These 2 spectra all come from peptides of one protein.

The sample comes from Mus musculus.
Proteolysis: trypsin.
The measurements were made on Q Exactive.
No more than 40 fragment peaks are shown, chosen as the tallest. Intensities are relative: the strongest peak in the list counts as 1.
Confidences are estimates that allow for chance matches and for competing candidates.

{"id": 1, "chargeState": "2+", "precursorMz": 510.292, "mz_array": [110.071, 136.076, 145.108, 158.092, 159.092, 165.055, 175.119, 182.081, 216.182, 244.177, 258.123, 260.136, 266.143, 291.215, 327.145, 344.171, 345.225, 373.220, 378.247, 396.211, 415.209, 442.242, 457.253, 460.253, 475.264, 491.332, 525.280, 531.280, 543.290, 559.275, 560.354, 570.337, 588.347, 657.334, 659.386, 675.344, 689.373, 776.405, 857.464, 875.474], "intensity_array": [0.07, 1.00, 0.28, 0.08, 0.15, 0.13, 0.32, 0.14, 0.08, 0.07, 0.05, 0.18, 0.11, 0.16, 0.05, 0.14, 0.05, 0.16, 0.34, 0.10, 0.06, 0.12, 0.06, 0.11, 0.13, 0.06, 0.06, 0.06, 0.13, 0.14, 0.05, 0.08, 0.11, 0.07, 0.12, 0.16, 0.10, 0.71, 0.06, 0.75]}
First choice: (itraq4)-VSGSLAWR
Certainty: 99%
Alternative assignments: none close
Ions assigned:
145.108 cleaved tag
158.092 y1-NH3
159.092 immonium W
175.119 y1
216.182 a1
244.177 b1
344.171 y2-NH3
415.209 y3-NH3
457.253 b4-H2O
475.264 b4
560.354 a5
570.337 b5-H2O
588.347 b5
659.386 b6
689.373 y6
776.405 y7

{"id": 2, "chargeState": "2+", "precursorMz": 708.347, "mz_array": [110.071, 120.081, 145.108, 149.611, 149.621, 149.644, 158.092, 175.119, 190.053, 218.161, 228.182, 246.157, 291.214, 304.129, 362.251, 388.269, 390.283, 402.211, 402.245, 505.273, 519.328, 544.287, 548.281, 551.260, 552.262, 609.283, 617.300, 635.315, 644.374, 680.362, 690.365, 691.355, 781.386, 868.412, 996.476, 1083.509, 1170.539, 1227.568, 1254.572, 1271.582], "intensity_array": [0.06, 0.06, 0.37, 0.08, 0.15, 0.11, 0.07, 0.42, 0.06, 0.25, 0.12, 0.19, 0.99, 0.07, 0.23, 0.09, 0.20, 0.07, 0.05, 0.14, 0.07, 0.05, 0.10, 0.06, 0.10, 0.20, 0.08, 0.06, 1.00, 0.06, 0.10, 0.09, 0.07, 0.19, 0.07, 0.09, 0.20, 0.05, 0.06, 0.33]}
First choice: (itraq4)-TSSQSFESGSVR
Certainty: 99%
Alternative assignments: none close
Ions assigned:
120.081 immonium F
145.108 cleaved tag
158.092 y1-NH3
175.119 y1
218.161 a1
246.157 b1
402.211 b3-H2O
505.273 y5
548.281 b4
617.300 b5-H2O
635.315 b5
781.386 y7
868.412 y8
996.476 y9
1083.509 y10
1170.539 y11

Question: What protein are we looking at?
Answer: Peptide-N(4)-(N-acetyl-beta-glucosaminyl)asparagine amidase (Ngly1, Q9JI78).

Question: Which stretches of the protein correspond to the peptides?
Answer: VSGSLAWR (456-463), TSSQSFESGSVR (568-579).

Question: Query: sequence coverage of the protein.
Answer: Coverage: 20 of 651 residues, 3%.